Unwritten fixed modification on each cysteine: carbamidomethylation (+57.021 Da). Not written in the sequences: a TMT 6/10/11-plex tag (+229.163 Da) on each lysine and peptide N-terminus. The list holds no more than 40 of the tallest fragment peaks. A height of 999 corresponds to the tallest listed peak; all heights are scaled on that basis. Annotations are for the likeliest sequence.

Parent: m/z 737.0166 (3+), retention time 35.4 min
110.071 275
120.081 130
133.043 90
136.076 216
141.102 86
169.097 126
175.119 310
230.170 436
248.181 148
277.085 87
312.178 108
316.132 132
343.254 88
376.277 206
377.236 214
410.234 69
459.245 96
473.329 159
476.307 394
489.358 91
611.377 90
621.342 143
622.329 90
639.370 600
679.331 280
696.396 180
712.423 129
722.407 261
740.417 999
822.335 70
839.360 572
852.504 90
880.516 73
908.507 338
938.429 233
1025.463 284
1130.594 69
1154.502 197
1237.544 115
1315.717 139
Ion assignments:
b4 740.417
b3 639.370
y6 839.360
whole tag 230.170
b2 476.307
b6 908.507
y1 175.119
y8 1025.463
y5 679.331
Imm-H 110.071
b4-H2O 722.407
y7 938.429
Imm-Y 136.076
b1 377.236
y9 1154.502
PAM[+15.9949] internal 316.132
Imm-F 120.081
a4 712.423
PA internal 169.097
y10-CH4SO 1237.544
y2 312.178
y3 459.245
a3 611.377
Imm-C(cam) 133.043
M[+15.9949]E internal 277.085
PA-CO internal 141.102
a6 880.516
y6-NH3 822.335
Call: FVYTPAM[+15.9949]ESVCGYFHR
Estimated confidence: secure
Modifications: oxidation on M7; Theoretical neutral mass: 2208.0335 Da; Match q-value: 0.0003; Source protein: Metalloproteinase inhibitor 1 (TIMP1, P01033); Position in protein: 83-98; Observed mass: 2208.028 Da

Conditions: Source organism: Homo sapiens. Sample conditions: material: vitreous humor. The digesting enzyme was trypsin. Which instrument and fragmentation? Orbitrap Exploris 480 and HCD.